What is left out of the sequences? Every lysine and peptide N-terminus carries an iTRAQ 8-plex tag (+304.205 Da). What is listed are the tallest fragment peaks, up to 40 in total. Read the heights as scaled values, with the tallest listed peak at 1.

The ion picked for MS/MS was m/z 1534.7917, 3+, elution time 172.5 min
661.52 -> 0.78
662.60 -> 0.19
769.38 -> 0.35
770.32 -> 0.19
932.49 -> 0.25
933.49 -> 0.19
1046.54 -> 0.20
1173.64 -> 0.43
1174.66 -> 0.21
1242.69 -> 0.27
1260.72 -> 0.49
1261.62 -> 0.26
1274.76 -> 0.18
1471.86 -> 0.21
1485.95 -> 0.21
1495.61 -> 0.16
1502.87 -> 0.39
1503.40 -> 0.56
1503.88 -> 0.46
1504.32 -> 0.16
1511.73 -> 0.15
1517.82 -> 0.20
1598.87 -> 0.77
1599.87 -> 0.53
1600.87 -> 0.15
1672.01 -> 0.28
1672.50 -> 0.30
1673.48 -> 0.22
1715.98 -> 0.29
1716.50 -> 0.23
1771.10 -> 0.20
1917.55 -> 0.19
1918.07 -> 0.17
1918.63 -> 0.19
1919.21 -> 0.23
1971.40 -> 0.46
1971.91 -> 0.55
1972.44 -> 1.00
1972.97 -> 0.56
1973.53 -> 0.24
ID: GYEDYLQSPLQPLMDNLESQTYEVFEKDPIK (0.60)
Assignments: 661.52 (y3+), 1274.76 (y16++), 1502.87 (y20++), 1672.01 (y23++), 1917.55 (y27++), 769.38 (b4+), 932.49 (b5+), 1173.64 (b7+), 1260.72 (b8+), 1598.87 (b11+), 1971.91 (b28++), 1242.69 (b8-H2O+), 662.60 (y3+ isotope), 770.32 (b4+ isotope), 933.49 (b5+ isotope), 1174.66 (b7+ isotope), 1261.62 (b8+ isotope), 1599.87 (b11+ isotope)

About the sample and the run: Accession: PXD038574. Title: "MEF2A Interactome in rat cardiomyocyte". The sample derives from Rattus norvegicus. Experimental condition: strain: Sprague Dawley; material: primary neonatal cardiomyocytes; treatment: anti-Flag immunoprecipitation; medium: DMEM/F12 with 10% fetal bovine serum; mixed conditions: 3 Flag-MEF2A transfected and 3 non-transfected control IPs. The digest was prepared with trypsin. Instrument = Orbitrap Fusion; fragmentation = CID. Fragments were measured at unit resolution, so match them within 0.5 m/z.